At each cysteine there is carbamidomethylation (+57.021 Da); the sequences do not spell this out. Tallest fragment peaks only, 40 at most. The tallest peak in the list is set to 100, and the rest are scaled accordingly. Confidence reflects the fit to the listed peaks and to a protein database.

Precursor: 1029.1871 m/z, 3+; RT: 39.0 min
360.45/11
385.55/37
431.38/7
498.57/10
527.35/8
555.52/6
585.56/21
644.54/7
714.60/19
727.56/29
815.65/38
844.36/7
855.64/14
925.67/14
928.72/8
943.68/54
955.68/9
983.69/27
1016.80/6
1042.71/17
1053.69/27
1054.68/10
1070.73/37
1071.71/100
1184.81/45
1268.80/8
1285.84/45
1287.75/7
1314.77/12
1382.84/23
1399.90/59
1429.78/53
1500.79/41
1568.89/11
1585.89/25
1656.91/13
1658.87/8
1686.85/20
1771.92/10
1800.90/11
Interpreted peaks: 1071.71 is y9, 1399.90 is y12, 943.68 is y8, 1429.78 is b13, 1285.84 is y11, 1184.81 is y10, 1500.79 is b14, 815.65 is y7, 385.55 is y3, 1070.73 is b10, 727.56 is b7, 1053.69 is y9-H2O or b10-NH3, 983.69 is b9, 1585.89 is y13, 1382.84 is y12-NH3, 585.56 is y5, 1686.85 is b15, 714.60 is y6, 1042.71 is a10, 855.64 is b8, 925.67 is y8-H2O, 1656.91 is y14, 1314.77 is b12, 1568.89 is y13-NH3, 1800.90 is b16, 498.57 is y4, 1771.92 is y15, 955.68 is a9, 1268.80 is y11-NH3, 1658.87 is a15, 844.36 is b15 2+, 555.52 is b5
Suggested sequence: GLRDLGDQQSPFDAWNTLQQTESLPLR
Match confidence: firm
Precursor mass error: +4.2 ppm
Explained intensity: 93%
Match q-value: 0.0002
Order not shown by the fragments: G1-L5, G6-D7, P11-F12, P25-R27

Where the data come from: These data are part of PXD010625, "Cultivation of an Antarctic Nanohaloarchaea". The study cultivates the Antarctic nanohaloarchaeon Candidatus Nanohaloarchaeum antarcticus and shows it depends on the haloarchaeal host Halorubrum lacusprofundi. Proteomics of an enrichment co-culture rich in the nanohaloarchaeon assessed its metabolic pathways and the very large SPEARE protein. Protein from one culture was separated by gel electrophoresis into molecular-weight slices, and each slice was analysed. Digestion of the proteins employed trypsin. Measured on Orbitrap Fusion Lumos. Low-resolution MS/MS; allow 0.5 m/z on fragment masses.